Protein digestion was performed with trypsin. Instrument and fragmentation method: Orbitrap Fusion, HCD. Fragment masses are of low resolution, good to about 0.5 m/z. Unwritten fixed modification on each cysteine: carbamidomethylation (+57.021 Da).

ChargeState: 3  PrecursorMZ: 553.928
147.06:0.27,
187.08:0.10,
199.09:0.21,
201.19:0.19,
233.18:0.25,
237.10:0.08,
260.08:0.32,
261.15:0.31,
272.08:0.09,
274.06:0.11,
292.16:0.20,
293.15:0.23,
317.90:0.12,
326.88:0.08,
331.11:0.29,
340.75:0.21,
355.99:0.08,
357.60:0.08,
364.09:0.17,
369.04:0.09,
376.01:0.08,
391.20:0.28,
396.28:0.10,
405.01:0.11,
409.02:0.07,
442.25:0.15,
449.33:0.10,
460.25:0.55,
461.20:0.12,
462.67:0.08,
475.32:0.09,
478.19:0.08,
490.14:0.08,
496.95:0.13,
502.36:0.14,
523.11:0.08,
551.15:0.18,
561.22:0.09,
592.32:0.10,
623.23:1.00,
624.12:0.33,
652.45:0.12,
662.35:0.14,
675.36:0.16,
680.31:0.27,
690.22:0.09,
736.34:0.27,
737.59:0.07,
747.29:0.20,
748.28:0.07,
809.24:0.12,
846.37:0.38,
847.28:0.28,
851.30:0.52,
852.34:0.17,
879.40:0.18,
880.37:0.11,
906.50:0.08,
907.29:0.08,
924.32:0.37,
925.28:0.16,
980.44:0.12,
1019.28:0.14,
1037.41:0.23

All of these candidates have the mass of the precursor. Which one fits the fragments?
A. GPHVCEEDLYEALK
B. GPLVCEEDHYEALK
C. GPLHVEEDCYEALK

Answer: A
How many b and y ions match? 19 for A, 7 for B and 8 for C.

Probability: 0.99
Peak assignments: 623.23 = y5+, 460.25 = y4+, 851.30 = y7+, 924.32 = b8+, 624.12 = y5+ isotope, 260.08 = y2+, 331.11 = y3+, 391.20 = b4+, 736.34 = y6+, 147.06 = y1+, 680.31 = b6+, 1037.41 = b9+, 340.75 = b6++, 292.16 = b3+, 551.15 = b5+, 852.34 = y7+ isotope, 925.28 = b8+ isotope, 442.25 = y4-H2O+, 809.24 = b7+, 461.20 = y4+ isotope, 980.44 = y8+, 405.01 = b7++, 274.06 = b3-H2O+, 396.28 = b7-H2O++, 462.67 = b8++